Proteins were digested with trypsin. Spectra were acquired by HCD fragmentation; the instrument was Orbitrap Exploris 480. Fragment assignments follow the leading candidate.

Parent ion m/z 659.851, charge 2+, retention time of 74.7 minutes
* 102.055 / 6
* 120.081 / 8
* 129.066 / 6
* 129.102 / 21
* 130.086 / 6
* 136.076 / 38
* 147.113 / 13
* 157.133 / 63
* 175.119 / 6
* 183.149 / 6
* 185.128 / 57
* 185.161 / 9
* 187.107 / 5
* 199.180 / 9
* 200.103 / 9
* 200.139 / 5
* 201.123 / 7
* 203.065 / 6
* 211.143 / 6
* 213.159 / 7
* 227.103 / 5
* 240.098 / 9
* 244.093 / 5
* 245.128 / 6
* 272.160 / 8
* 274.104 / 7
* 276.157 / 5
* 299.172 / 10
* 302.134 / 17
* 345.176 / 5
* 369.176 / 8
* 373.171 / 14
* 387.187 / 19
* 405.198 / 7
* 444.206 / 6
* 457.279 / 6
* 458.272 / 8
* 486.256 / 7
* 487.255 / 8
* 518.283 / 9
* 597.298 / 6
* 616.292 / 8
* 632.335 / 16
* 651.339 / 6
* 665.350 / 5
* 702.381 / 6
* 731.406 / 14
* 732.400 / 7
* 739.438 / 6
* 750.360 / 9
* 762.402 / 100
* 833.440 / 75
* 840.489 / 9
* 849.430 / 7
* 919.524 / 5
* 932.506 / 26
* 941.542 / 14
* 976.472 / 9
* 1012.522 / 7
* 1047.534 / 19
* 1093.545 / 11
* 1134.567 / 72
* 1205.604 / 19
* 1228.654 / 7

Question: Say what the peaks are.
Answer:
| m/z | ion |
|---|---|
| 147.113 | y1+ +K |
| 276.157 | y2+ +E |
| 405.198 | y3+ +E |
| 518.283 | y4+ +L |
| 665.350 | y5+ +F |
| 762.402 | y6+ +P |
| 833.440 | y7+ +A |
| 932.506 | y8+ +V |
| 1047.534 | y9+ +D |
| 1134.567 | y10+ +S |
| 1205.604 | y11+ +A |
| 185.128 | b2+ +LA |
| 272.160 | b3+ +S |
| 387.187 | b4+ +D |
| 486.256 | b5+ +V |
| 129.102 | y1-H2O+ |
| 130.086 | y1-NH3+ |
| 369.176 | b4-H2O+ |
| 157.133 | a2+ |
| 651.339 | precursor-NH3++ |
| 203.065 | internal SD |
| 245.128 | internal PF |
| 274.104 | internal ASD |
| 302.134 | internal SDV |
| 373.171 | internal ASDV |
| 487.255 | internal PFLE |
| 102.055 | imm(E) |
| 120.081 | imm(F) |

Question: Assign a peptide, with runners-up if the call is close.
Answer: LASDVAPFLEEK
Match probability: 99%
Probable co-eluting peptide: QAVPLLKSEAPIVGTGIER (3+, m/z 660.05): y1+ 175.119, b2+ 200.103, b3+ 299.172, y6+ 632.335, y7+ 731.406, y9+ 941.542, y12+ 1228.654